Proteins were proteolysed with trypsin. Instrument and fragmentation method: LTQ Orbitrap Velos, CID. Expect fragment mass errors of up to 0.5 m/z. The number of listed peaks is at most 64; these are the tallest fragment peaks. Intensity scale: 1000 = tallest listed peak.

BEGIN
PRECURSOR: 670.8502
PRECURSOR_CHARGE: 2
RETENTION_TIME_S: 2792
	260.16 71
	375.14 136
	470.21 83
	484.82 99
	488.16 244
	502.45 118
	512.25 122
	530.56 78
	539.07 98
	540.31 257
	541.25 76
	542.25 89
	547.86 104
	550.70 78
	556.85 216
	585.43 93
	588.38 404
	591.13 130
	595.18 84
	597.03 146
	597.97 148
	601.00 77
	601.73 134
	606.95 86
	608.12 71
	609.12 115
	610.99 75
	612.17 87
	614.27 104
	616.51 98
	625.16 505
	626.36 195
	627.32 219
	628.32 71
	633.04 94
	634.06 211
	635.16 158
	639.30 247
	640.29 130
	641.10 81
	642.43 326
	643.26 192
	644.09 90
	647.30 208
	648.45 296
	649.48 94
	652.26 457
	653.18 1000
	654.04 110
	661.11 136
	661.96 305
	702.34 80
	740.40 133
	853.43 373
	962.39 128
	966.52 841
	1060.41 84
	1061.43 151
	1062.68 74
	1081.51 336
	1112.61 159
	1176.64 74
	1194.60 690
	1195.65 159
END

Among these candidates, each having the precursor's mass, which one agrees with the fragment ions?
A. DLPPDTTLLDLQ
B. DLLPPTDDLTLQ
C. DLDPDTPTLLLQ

A. b and y ions matched in the spectrum: 12 for A, 4 for B and 4 for C.

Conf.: firm, 99%
Peak assignments: 260.16 = y2, 375.14 = y3, 488.16 = y4, 702.34 = y6, 1112.61 = y10, 639.30 = b6, 740.40 = b7, 853.43 = b8, 966.52 = b9, 1081.51 = b10, 1194.60 = b11, 470.21 = y4-H2O, 1176.64 = b11-H2O, 661.96 = p-H2O++, 640.29 = b6 iso1, 1195.65 = b11 iso1